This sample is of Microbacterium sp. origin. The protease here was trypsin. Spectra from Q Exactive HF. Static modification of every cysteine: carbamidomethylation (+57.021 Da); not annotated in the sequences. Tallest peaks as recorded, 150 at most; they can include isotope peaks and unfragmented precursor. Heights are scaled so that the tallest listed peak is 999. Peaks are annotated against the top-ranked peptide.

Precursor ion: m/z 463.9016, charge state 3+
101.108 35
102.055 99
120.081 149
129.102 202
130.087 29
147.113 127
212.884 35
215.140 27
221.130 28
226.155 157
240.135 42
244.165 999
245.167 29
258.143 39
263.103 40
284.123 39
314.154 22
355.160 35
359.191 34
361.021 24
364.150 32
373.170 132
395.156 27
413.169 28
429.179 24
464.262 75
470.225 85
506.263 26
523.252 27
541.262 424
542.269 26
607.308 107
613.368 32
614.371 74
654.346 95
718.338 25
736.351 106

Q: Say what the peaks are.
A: 147.113 y1, 244.165 y2, 359.191 y3, 506.263 y4, 607.308 y5, 736.351 y6, 258.143 b2, 373.170 b3, 470.225 b4, 541.262 b5, 654.346 b6, 129.102 y1-H2O, 130.087 y1-NH3, 226.155 y2-H2O, 718.338 y6-H2O, 240.135 b2-H2O, 355.160 b3-H2O, 523.252 b5-H2O, 101.108 a1, 263.103 internal FD, 284.123 internal DPA, 364.150 internal TFD, 413.169 internal EDPA, 102.055 immonium E, 120.081 immonium F, 245.167 y2 iso1, 542.269 b5 iso1

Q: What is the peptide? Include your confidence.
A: KEDPALETFDPK, confident

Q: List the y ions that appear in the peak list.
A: y1, y2, y3, y4, y5 and y6.

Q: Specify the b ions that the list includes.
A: b2, b3, b4, b5 and b6.

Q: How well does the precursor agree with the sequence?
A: The error is +0.4 ppm relative to the theoretical m/z of 463.9014.